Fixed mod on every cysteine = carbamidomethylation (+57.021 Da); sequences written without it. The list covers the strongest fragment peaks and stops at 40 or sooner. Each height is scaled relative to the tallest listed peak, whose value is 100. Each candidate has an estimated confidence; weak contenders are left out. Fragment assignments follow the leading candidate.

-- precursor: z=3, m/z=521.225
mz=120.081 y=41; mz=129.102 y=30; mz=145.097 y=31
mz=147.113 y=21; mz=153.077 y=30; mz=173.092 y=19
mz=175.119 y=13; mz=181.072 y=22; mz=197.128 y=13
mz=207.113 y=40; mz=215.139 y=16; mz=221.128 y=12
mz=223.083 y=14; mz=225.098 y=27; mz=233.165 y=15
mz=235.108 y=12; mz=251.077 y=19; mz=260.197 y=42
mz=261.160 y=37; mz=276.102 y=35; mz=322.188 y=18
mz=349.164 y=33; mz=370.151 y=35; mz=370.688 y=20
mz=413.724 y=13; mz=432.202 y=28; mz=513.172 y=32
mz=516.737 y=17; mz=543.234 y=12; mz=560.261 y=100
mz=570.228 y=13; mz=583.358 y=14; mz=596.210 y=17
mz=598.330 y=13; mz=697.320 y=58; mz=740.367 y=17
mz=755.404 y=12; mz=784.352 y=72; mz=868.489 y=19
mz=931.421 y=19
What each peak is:
* 276.102 = y2+
* 432.202 = y3+
* 560.261 = y4+
* 697.320 = y5+
* 349.164 = y5++
* 784.352 = y6+
* 931.421 = y7+
* 516.737 = y8++
* 181.072 = b1+
* 543.234 = y4-NH3+
* 153.077 = a1+
* 207.113 = int. SF-CO
* 225.098 = int. SH
* 235.108 = int. SF
* 120.081 = imm(F)
Possible sequences: {"[+43.0058]-HSFDTFSHQRPC": "99%"}
PTMs: carbamylation on the N-terminus; Protein match: Aldehyde dehydrogenase family 3 member A2 (ALDH3A2, P51648); Residues: 414-425; Stretches of unproven order: S2-D4, P11-C12

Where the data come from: Derived from Homo sapiens. Recorded for this sample: clinical group: histologically normal; time: adult; material: monocytes; extract: basic reversed-phase peptide fractionation; method: basic reversed-phase fractionation, LTQ Orbitrap Elite; fraction: 02. Fragmentation = HCD.